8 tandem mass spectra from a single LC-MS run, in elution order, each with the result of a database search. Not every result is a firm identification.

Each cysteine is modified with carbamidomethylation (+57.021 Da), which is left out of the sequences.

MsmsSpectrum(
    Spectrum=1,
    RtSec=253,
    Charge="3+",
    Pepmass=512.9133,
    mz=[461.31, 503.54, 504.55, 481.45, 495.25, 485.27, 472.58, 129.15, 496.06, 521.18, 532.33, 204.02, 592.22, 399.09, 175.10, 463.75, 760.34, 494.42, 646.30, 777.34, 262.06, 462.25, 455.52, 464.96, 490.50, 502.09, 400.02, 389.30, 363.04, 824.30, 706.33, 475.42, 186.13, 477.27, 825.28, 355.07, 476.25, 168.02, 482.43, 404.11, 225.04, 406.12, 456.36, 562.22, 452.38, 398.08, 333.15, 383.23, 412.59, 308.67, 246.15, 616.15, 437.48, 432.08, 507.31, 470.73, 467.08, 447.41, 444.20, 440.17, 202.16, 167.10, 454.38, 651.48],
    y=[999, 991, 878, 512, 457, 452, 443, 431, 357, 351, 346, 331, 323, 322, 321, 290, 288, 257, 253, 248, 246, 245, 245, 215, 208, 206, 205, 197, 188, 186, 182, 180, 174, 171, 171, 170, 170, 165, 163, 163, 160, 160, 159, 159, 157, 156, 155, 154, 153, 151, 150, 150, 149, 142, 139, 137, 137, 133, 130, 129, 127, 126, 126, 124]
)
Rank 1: HGPASAANANNAGAASR
Certainty: confident, 99%
Peak assignments:
167.10	a2 or y3++
175.10	y1
262.06	y2
333.15	y3
389.30	b9++
404.11	y4
444.20	y5-NH3
461.31	y5
462.25	y5 isotope
503.54	b11++
521.18	b6
532.33	y6
592.22	b7
646.30	y7
706.33	b8
760.34	y8
777.34	b9

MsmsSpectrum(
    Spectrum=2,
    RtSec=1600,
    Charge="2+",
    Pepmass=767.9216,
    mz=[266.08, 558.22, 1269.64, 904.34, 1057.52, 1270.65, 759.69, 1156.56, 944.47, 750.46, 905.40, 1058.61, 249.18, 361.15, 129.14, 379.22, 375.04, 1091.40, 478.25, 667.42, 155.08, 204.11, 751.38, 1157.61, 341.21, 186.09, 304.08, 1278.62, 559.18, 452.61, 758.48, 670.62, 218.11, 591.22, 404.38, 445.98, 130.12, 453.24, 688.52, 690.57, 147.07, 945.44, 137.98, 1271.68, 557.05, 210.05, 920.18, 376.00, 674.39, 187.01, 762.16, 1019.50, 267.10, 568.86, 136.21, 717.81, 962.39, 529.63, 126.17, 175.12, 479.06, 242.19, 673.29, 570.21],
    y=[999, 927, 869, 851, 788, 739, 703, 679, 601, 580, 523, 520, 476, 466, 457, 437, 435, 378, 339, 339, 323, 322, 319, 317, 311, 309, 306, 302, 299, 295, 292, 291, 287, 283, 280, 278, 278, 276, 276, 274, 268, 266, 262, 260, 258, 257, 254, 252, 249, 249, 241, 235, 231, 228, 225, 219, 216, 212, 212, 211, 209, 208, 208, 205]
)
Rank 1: HQLVLTAVDGGTPAR
Certainty: confident, 99%
Peak assignments:
175.12	y1
266.08	b2
361.15	b3-H2O
379.22	b3
478.25	b4
558.22	y6
559.18	y6 isotope
591.22	b5
673.29	y7
674.39	b6-H2O
944.47	y10
945.44	y10 isotope
1057.52	y11
1058.61	y11 isotope
1091.40	b11
1156.56	y12
1157.61	y12 isotope
1269.64	y13
1270.65	y13 isotope

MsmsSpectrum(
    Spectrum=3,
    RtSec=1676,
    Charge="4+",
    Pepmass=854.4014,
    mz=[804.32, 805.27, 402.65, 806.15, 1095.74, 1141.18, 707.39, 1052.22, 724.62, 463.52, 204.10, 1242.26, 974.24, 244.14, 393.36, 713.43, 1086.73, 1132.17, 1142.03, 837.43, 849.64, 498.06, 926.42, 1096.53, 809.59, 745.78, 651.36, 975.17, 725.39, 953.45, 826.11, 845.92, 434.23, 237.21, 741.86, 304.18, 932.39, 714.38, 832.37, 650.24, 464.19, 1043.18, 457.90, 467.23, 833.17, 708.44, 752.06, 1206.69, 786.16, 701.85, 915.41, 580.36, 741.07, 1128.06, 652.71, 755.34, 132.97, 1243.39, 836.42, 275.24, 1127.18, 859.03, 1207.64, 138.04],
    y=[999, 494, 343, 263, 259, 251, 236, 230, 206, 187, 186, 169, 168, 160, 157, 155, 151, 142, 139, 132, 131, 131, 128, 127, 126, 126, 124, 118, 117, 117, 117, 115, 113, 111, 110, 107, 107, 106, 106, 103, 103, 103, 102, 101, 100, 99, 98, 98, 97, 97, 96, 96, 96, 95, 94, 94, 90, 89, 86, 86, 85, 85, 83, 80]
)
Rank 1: AALHPSHPDPVTVTGHVTESSCMAQPGTDATSR
Certainty: confident, 99%
Peak assignments:
244.14	y2-H2O
275.24	y5++
393.36	b4
402.65	y8++
434.23	y4
650.24	y6
707.39	y7
708.44	y7 isotope
741.07	b15++
804.32	y8
805.27	y8 isotope
809.59	b16++
859.03	b17++
915.41	y9-NH3
926.42	b9
932.39	y9
974.24	b19++
1052.22	b21-H2O++ or b31+++
1132.17	b22-H2O++
1141.18	b22++
1206.69	b23++
1242.26	b24++

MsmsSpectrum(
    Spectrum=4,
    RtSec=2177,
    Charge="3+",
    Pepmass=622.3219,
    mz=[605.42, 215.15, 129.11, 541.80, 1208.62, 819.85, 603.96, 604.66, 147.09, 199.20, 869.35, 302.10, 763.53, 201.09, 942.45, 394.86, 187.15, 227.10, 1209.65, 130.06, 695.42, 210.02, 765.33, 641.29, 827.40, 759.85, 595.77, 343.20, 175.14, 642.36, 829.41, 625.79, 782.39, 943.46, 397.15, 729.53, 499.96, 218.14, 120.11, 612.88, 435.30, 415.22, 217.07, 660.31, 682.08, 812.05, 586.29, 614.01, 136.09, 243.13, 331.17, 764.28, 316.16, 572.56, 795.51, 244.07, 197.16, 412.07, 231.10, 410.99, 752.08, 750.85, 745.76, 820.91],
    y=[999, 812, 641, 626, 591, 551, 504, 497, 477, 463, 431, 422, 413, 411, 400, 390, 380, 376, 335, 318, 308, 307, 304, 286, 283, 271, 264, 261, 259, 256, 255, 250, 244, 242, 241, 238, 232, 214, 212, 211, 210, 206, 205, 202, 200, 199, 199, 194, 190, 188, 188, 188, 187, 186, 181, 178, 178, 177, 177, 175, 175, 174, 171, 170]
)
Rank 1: EIPMSVPEISSSQHPVK
Certainty: confident, 99%
Peak assignments:
129.11	y1-H2O
147.09	y1
215.15	a2
243.13	b2
343.20	y3
435.30	y8++
541.80	y15+++
586.29	b11++
604.66	y11++
695.42	y6
763.53	y14++
782.39	y7
812.05	y15++
869.35	y8
1208.62	y11
1209.65	y11 isotope

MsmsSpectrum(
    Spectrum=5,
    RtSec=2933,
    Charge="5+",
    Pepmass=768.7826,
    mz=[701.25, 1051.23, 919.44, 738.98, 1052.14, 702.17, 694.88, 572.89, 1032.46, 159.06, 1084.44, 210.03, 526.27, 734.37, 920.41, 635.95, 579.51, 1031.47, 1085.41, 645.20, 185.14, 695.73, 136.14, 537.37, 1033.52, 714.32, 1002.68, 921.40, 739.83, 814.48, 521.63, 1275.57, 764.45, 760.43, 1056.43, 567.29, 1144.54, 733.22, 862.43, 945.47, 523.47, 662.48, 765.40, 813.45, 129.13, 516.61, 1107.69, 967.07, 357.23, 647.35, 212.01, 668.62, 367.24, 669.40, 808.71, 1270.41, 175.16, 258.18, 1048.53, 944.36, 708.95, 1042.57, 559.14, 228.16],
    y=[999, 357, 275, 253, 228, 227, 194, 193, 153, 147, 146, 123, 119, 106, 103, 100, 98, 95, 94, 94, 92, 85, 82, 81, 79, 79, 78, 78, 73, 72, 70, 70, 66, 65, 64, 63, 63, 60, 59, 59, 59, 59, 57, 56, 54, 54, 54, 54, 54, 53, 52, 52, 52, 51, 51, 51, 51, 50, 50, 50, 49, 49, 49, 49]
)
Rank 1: FRLDSTSGGYWEQVIPAGGRPPAATGHSMVFHAPSR
Certainty: fairly confident, 90%
Peak assignments:
136.14	imm. Y
159.06	imm. W
175.16	y1
567.29	y5
635.95	b11++
645.20	y19+++
701.25	y21+++
714.32	y6
738.98	y22+++
764.45	b13++
813.45	y7
919.44	b16++ or y26+++
944.36	y8
967.07	y19++
1031.47	y9
1051.23	y21++
1084.44	b10
1085.41	b10 isotope
1107.69	y22++
1270.41	b11

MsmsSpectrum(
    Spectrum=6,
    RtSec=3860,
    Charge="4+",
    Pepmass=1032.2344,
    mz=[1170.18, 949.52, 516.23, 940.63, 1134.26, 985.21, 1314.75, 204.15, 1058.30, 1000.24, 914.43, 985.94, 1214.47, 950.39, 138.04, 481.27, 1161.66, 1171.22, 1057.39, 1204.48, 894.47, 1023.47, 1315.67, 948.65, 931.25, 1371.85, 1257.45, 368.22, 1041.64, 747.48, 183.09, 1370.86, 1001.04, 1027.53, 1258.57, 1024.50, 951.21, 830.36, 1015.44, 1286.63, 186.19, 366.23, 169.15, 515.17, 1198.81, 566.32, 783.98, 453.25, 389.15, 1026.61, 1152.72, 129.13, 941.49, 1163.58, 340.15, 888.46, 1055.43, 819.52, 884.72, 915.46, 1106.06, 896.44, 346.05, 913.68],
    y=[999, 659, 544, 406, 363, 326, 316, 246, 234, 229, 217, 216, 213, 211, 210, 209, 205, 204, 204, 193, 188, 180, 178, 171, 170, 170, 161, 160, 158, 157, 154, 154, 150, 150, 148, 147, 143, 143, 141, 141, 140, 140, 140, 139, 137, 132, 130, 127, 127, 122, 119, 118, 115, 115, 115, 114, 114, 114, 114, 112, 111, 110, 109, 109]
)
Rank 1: VTEANWETIQGGVIGSGCGQLAPYAHGDSLYFNGCQIR
Certainty: fairly confident, 90%
Peak assignments:
183.09	b2-H2O
515.17	b5
747.48	y6
783.98	y13++
819.52	y14++
830.36	b7
894.47	y7
914.43	y25+++ or b8-NH3
931.25	b8
949.52	y16++
985.21	y17++ or y28+++
1041.64	y18++
1057.39	y8
1134.26	y20++
1163.58	b23++
1170.18	y9
1171.22	y9 isotope
1214.47	y21++
1257.45	y10
1258.57	y10 isotope
1314.75	y24++

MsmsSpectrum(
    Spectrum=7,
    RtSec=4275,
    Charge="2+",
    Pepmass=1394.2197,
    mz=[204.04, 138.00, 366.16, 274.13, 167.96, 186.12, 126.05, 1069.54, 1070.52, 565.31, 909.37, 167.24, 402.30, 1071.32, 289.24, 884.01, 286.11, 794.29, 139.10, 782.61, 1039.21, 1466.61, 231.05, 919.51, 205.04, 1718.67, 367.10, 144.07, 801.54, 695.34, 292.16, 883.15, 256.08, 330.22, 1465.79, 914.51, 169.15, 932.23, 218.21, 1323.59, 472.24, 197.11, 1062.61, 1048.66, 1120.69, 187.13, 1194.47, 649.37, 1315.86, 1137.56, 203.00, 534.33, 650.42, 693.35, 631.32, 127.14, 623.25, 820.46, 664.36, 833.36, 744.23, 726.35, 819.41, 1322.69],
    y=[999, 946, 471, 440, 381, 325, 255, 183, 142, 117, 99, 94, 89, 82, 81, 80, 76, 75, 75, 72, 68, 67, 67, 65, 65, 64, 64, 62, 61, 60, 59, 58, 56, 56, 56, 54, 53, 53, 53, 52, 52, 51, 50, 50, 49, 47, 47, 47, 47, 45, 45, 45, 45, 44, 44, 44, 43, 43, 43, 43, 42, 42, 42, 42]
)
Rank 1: MVVSMTLGLHPWIANIDDTQYLAAK
Certainty: confident, 99%
Peak assignments:
203.00	a2
218.21	y2
231.05	b2
289.24	y3
330.22	b3
402.30	y4
565.31	y5
631.32	b6-H2O
649.37	b6
693.35	y6
744.23	b7-H2O
794.29	y7
801.54	b8-H2O
819.41	b8
909.37	y8
914.51	b9-H2O
1069.54	b10
1070.52	b10 isotope
1137.56	y10
1322.69	y12
1465.79	b13
1718.67	y15

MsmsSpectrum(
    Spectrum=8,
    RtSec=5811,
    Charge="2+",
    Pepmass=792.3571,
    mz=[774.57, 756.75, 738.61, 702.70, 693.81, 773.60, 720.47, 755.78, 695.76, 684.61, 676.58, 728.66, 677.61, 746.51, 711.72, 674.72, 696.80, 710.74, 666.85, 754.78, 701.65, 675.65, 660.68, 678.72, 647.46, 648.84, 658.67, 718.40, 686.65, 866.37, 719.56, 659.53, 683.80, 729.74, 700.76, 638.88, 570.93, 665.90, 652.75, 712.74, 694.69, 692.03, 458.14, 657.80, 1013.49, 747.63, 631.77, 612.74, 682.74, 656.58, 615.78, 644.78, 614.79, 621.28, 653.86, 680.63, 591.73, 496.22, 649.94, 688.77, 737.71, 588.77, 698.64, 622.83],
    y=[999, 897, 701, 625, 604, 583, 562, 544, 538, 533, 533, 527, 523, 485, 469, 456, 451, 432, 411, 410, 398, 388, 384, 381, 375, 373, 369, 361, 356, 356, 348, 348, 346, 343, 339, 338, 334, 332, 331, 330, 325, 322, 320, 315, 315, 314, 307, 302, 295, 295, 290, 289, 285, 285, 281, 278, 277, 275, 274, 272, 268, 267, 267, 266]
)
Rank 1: unknown

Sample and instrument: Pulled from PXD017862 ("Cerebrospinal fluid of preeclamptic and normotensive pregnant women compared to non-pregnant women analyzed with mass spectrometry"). The sample originates from Homo sapiens. The sample: material: cerebrospinal fluid. Protein digestion was performed with trypsin. Setup: Orbitrap Fusion Lumos, HCD. Low-resolution MS/MS; allow 0.5 m/z on fragment masses.